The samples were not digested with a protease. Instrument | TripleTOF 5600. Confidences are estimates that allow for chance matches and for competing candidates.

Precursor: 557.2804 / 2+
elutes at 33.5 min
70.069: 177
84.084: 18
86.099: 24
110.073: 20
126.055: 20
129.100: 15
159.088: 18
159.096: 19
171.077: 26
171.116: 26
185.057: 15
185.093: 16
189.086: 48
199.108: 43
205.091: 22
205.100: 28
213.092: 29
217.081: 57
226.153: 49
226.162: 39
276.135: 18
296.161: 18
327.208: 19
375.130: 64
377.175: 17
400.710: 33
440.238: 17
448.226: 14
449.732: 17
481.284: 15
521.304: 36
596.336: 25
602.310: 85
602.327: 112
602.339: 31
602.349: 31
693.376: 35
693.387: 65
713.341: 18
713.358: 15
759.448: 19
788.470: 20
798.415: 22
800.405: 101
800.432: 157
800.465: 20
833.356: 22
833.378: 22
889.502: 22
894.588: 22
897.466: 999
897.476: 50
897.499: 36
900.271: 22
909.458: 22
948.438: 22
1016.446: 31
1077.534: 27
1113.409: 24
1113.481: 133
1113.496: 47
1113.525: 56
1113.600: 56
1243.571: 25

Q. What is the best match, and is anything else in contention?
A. SEPPTPKTAW
Confidence: 0.99
Other contenders: none found

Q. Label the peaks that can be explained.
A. a(2) = 189.086; y(1) = 205.100; b(2) = 217.081; y(2) = 276.135; y(3) = 377.175; y(8)-H2O(2+) = 440.238; y(5) = 602.327; y(7) = 800.432; y(8) = 897.476; b(9) = 909.458